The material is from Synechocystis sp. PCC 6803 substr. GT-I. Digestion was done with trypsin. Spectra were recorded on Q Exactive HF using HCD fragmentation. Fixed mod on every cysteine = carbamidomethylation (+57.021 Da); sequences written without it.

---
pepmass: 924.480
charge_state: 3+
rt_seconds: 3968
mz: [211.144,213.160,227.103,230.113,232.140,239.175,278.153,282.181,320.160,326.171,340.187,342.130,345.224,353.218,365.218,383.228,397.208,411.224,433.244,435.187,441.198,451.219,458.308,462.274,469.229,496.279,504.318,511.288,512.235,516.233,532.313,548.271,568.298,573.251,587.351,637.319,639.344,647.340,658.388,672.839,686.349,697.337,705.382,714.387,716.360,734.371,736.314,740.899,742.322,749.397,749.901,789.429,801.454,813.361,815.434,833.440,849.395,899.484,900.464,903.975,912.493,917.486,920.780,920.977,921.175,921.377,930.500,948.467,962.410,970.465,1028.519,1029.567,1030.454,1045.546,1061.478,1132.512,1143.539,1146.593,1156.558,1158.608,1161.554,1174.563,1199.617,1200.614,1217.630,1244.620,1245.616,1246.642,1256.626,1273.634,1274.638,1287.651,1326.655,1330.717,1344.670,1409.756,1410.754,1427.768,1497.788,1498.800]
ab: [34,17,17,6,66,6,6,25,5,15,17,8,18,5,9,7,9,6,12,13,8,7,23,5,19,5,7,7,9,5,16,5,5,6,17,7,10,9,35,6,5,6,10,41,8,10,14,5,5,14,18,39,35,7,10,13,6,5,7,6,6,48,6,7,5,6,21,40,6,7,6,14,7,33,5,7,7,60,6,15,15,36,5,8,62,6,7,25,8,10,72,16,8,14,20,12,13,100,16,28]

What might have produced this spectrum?
VLYGVDSVDPEVAPIATQQMAELIGR (99%)

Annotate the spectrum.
{"internal PI": 211.144, "b2+": 213.160, "internal PE": 227.103, "internal TQ": 230.113, "y2+": 232.140, "internal API": 282.181, "internal YGV": 320.160, "internal PEV": 326.171, "internal DPE": 342.130, "y3+": 345.224, "internal APIA": 353.218, "internal PIAT": 383.228, "internal PEVA": 397.208, "b4+": 433.244, "internal YGVD": 435.187, "internal VDPE": 441.198, "y4+": 458.308, "a5+": 504.318, "internal PIATQ": 511.288, "b5+": 532.313, "y5+": 587.351, "internal PIATQQ": 639.344, "b6+": 647.340, "y6+": 658.388, "y13-H2O++": 705.382, "y13++": 714.387, "b7-H2O+": 716.360, "b7+": 734.371, "y14-H2O++": 740.899, "y14++": 749.901, "y7+": 789.429, "b8-H2O+": 815.434, "b8+": 833.440, "y8-H2O+": 899.484, "y8-NH3+": 900.464, "y17-NH3++": 903.975, "y17++": 912.493, "y8+": 917.486, "b9+": 948.467, "y9-NH3+": 1028.519, "y9+": 1045.546, "y10+": 1146.593, "b11-H2O+": 1156.558, "b11+": 1174.563, "y11-H2O+": 1199.617, "y11-NH3+": 1200.614, "y11+": 1217.630, "b12+": 1273.634, "b13-H2O+": 1326.655, "y12+": 1330.717, "b13+": 1344.670, "y13-H2O+": 1409.756, "y13-H2O+ 13C": 1410.754, "y13+": 1427.768, "y14+": 1498.800}

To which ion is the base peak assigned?
m/z 1427.768, ion y13+, the last 13 residues (PIATQQMAELIGR), charge 1+.

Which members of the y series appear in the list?
y2, y3, y4, y5, y6, y7, y8, y9, y10, y11, y12, y13, y14 and y17.